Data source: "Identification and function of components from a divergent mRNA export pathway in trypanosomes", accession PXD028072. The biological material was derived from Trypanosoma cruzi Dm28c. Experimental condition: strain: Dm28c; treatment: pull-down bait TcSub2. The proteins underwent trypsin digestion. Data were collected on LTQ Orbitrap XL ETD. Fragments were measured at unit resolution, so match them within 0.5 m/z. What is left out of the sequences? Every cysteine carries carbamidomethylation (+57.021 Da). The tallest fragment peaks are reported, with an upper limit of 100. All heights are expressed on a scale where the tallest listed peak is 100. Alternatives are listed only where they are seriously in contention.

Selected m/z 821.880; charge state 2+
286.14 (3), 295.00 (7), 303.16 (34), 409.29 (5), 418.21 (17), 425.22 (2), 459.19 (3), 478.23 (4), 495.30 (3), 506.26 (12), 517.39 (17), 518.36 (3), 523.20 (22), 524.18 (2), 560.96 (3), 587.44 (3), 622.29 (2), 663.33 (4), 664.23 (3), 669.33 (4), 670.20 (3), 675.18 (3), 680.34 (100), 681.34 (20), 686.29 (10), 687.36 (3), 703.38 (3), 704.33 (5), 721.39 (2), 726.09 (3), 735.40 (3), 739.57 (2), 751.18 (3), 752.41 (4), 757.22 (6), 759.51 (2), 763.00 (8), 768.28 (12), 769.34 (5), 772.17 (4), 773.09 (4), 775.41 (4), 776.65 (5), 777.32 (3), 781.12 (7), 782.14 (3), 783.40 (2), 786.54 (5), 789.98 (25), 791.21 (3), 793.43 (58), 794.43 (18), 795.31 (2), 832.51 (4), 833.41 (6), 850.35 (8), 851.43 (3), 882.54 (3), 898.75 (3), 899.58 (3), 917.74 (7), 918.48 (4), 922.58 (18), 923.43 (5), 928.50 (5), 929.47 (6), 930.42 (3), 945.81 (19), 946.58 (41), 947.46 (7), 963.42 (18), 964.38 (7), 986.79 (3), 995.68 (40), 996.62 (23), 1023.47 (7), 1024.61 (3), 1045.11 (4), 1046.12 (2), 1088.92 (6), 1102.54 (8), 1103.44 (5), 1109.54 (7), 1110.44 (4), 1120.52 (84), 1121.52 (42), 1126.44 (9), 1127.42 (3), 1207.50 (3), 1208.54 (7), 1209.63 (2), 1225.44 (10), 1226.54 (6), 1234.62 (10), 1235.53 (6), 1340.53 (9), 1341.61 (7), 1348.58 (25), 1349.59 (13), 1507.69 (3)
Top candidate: FM[+15.9949]NNPTEIYVDQR, probability 0.99
Modifications: oxidation on M2 | Explained intensity: 65% | Backbone bonds with an ion: 10 of 12 | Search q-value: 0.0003 | From protein: RNA helicase (TCDM_04204, V5B1V6) | Species: Trypanosoma cruzi | Observed mass: 1641.745 Da | Stretches of unproven order: F1-M2, Q12-R13
Labelled peaks:
680.34 → y(5)
1120.52 → y(9)
793.43 → y(6)
1121.52 → y(9) 13C
303.16 → y(2)
1348.58 → y(11)
523.20 → b(4)
681.34 → y(5) 13C
922.58 → y(7)
794.43 → y(6) 13C
963.42 → b(8)
517.39 → y(4)
418.21 → y(3)
1349.59 → y(11) 13C
506.26 → b(4)-NH3
1234.62 → y(10)
1225.44 → b(10)
1126.44 → b(9)
1340.53 → b(11)
850.35 → b(7)
1102.54 → y(9)-H2O
1341.61 → b(11) 13C
1023.47 → y(8)
1109.54 → b(9)-NH3
1208.54 → b(10)-NH3
964.38 → b(8) 13C
833.41 → b(7)-NH3
1235.53 → y(10) 13C
1226.54 → b(10) 13C
923.43 → y(7) 13C
409.29 → b(3)
704.33 → b(6)-NH3
775.41 → y(6)-H2O
663.33 → y(5)-NH3
1110.44 → b(9)-NH3 13C
495.30 → a(4)
1127.42 → b(9) 13C
1024.61 → y(8) 13C
286.14 → y(2)-NH3
851.43 → b(7) 13C
703.38 → b(6)-H2O
518.36 → y(4) 13C
1207.50 → b(10)-H2O
1209.63 → b(10)-NH3 13C
524.18 → b(4) 13C
721.39 → b(6)